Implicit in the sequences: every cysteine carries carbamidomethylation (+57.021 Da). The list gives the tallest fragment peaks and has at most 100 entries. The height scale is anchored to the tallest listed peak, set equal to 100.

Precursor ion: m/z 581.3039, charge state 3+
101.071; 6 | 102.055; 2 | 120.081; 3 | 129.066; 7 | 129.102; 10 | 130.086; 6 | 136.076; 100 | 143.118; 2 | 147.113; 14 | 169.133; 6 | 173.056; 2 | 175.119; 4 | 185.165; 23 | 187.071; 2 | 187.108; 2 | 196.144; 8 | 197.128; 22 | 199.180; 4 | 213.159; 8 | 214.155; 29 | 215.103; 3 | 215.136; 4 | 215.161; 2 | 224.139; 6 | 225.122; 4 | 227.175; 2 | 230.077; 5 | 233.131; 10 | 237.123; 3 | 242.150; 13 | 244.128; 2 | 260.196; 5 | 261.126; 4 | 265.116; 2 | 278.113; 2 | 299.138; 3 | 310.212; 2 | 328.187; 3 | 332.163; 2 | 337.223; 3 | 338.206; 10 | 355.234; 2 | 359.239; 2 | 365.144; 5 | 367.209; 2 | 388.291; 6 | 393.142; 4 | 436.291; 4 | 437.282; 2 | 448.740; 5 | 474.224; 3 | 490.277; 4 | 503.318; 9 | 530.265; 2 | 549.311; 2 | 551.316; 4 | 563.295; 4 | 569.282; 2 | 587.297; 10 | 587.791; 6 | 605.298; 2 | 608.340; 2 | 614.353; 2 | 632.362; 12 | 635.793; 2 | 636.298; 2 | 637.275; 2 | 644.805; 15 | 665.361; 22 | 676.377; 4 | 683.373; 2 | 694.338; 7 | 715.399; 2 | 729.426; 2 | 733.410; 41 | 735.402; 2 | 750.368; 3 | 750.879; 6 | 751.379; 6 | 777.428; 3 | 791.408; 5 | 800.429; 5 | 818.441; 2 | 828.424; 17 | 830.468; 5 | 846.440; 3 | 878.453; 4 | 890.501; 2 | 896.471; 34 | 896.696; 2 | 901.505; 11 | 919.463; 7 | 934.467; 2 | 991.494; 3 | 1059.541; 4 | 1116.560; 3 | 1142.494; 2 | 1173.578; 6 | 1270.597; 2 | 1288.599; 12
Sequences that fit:
1. QILVDGGYYTEDKLK 99%
PTMs: none; Formula: C79H124N18O26; Monoisotopic mass: 1740.8934 Da; Mass error: -2.0 ppm; Matched intensity: 75%; Order not shown by the fragments: Q1-I2
Assignments: a1 at 101.07 | Imm-E at 102.06 | y1-18 at 129.10 | y1-17 at 130.09 | Imm-Y at 136.08 | y1 at 147.11 | int. DG at 173.06 | int. LV-28 at 185.17 | int. VD-28 at 187.11 | int. IL-28 at 199.18 | int. LV at 213.16 | a2 at 214.16 | int. VD at 215.10 | b2-18 at 224.14 | b2-17 at 225.12 | int. IL at 227.18 | int. DGG at 230.08 | int. YT-28 at 237.12 | b2 at 242.15 | int. DK at 244.13 | y2 at 260.20 | int. YT at 265.12 | int. GGY at 278.11 | int. LVD at 328.19 | b3-18 at 337.22 | b3-17 at 338.21 | b3 at 355.23 | y6^2 at 367.21 | y3 at 388.29 | int. DGGY at 393.14 | b4-18 at 436.29 | y7^2 at 448.74 | y4 at 503.32 | b5-18 at 551.32 | y10^2 at 587.30 | b6-18 at 608.34 | y5-18 at 614.35 | y5 at 632.36 | y11-17^2 at 636.30 | y11^2 at 644.81 | b7-18 at 665.36 | b7 at 683.37 | y12^2 at 694.34 | y6-18 at 715.40 | y6 at 733.41 | y13^2 at 750.88 | y13^2 13C at 751.38 | a8 at 818.44 | b8-18 at 828.42 | b8 at 846.44 | y7-18 at 878.45 | y7 at 896.47 | b9-18 at 991.49 | y8 at 1059.54 | y9 at 1116.56 | y10 at 1173.58 | y11-18 at 1270.60 | y11 at 1288.60

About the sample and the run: The proteins had been digested by trypsin. How were the spectra acquired? On Orbitrap Exploris 480, using HCD.